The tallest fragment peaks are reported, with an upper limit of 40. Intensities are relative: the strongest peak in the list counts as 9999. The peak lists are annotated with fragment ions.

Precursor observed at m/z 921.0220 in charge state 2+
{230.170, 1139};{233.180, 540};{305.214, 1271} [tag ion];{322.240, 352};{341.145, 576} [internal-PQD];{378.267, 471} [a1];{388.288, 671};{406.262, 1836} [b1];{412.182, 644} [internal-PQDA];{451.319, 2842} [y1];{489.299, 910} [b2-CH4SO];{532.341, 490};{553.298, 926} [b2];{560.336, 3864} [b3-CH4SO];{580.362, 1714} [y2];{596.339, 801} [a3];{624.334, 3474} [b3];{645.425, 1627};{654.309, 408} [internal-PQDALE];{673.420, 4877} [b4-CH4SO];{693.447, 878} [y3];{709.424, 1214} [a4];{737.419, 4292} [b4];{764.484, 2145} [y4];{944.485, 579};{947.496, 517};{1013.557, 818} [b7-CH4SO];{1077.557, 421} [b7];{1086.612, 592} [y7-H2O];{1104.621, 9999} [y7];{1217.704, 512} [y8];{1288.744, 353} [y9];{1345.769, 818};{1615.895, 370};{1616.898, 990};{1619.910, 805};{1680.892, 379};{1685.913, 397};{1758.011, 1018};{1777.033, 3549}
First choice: (+304.21)-TM(+15.99)AIPQDALEK(+304.21)
Est. probability: 99%
Close rivals: none
Modifications: a TMTpro tag on the N-terminus, oxidation on M2 and a TMTpro tag on K11 | Error: +1.8 ppm | Bond coverage: 8 of 10 | Precursor neutral mass: 1840.029 Da

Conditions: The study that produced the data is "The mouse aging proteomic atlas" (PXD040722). Sample from Mus musculus. The sample: strain: C57BL/6J; genotype: wild type; mixed in run: ages 6, 15, 24 and 30 months. Proteins were proteolysed with trypsin. The mass spectrometer was Orbitrap Fusion Lumos.